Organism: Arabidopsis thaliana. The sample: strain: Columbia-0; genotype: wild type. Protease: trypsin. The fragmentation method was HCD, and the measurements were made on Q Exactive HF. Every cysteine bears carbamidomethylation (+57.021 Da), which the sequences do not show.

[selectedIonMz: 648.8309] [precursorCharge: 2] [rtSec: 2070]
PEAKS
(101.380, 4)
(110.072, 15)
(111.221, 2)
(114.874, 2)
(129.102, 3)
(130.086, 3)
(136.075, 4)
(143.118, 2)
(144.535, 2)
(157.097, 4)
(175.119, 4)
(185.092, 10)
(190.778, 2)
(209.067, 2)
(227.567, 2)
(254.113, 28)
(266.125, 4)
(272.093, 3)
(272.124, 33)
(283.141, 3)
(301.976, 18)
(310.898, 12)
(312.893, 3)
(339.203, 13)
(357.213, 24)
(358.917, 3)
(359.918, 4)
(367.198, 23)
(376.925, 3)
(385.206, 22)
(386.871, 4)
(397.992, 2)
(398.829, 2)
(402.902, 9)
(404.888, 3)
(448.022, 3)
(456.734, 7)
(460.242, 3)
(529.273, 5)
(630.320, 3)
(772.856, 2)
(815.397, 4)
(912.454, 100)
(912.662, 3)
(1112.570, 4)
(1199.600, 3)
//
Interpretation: PSSLPGQTPQER - firm, 99%
Mods: none
Molecular formula: C54H89N17O20
Calculated mass: 1295.6470 Da
Precursor error: +0.2 ppm
Explained intensity: 67%
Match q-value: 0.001
Measured neutral mass: 1295.647 Da
Fragment assignments: 157.10 = a2, 175.12 = y1, 185.09 = b2, 254.11 = b3-H2O, 272.12 = b3, 283.14 = internal PGQ, 357.21 = a4, 367.20 = b4-H2O, 385.21 = b4, 456.73 = y8^2, 529.27 = y4, 630.32 = y5, 815.40 = y7, 912.45 = y8, 1112.57 = y10, 1199.60 = y11